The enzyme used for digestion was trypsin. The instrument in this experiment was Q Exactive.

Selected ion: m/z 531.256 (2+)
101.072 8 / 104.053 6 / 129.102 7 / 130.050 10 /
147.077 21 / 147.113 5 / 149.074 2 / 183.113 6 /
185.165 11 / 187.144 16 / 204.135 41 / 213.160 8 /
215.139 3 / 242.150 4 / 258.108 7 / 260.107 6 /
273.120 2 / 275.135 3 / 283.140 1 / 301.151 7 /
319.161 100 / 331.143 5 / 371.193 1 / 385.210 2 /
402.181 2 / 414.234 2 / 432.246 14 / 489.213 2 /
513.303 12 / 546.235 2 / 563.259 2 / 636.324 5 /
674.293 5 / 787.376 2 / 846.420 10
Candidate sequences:
1. MQAASGQLQQ	99%
Elemental formula: C42H72N14O16S
Calculated monoisotopic mass: 1060.4971 Da
Intensity explained: 24%
Backbone bonds with an ion: 8 of 9
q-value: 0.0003
Neutral mass: 1060.497 Da
Fragment assignments: 101.072: imm Q, 104.053: imm M, 130.050: y_1-NH3, 147.077: y_1, 258.108: y_2-NH3, 260.107: b_2, 273.120: internal SGQ, 275.135: y_2, 331.143: b_3, 371.193: y_3-NH3, 402.181: b_4, 489.213: b_5, 546.235: b_6, 674.293: b_7, 787.376: b_8